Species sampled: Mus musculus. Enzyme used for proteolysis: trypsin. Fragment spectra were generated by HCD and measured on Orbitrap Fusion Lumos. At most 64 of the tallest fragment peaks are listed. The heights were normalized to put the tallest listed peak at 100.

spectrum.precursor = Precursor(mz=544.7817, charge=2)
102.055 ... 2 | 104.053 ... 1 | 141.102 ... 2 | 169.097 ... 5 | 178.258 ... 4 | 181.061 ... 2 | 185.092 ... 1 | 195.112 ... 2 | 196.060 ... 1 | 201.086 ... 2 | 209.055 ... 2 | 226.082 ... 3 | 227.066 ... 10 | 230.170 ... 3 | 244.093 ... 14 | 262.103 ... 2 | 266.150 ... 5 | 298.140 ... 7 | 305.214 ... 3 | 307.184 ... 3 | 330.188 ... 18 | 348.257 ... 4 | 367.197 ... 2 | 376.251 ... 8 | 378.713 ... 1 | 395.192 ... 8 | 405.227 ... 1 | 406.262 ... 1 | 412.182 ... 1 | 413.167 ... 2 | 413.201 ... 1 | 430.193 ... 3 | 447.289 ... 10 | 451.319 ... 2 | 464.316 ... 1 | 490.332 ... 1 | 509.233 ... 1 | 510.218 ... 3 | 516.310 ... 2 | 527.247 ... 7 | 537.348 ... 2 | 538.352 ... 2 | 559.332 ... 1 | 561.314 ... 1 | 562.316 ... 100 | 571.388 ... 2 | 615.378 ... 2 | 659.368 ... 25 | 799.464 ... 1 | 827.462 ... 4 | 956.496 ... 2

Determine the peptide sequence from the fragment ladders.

The precursor has m/z 544.7817 and charge 2+, which gives a neutral mass of 1087.549 Da.

Beginning at water plus a proton (19.018), read the y ions from the C-terminus:
y2 262.103: +243.085 = possibly D + Q, or E + N, or G + W
y4 430.193: +168.090 = possibly A + P
y5 527.247: +97.054 = P
Step from the final y ion to the whole peptide (MH+): 561.31 = possibly A + W, or C(+57.02) + P, or E + Q, after taking off the terminal +304.21

b ladder (N-terminus first), start = proton (1.007):
b1 376.251: +375.244 = A with the terminal +304.21
b2 447.289: +71.038 = A
b3 562.316: +115.027 = D
b4 659.368: +97.052 = P
b6 827.462: +168.094 = possibly A + P
b7 956.496: +129.034 = E
Last b -> MH+ - H2O (whole peptide): 114.05 = N

The steps fix [+304.2071]-AADP[168.094]EN, where a mass stands for residues that they leave open.

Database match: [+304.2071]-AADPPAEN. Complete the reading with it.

Gap 168.094 -> PA (168.090)
The whole peptide comes to 1087.547 Da, against 1087.549 measured.

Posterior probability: 99%
Explained peaks: {"262.103": "y2", "430.193": "y4", "527.247": "y5", "376.251": "b1", "447.289": "b2", "562.316": "b3", "659.368": "b4", "827.462": "b6", "956.496": "b7", "244.093": "y2-H2O", "412.182": "y4-H2O", "413.167": "y4-NH3", "509.233": "y5-H2O", "510.218": "y5-NH3", "348.257": "a1", "799.464": "a6", "141.102": "PA-CO internal", "169.097": "PA internal", "195.112": "PP internal", "201.086": "AE internal", "266.150": "PPA internal", "298.140": "PAE internal", "395.192": "PPAE internal", "102.055": "imm(E)", "305.214": "tag ion"}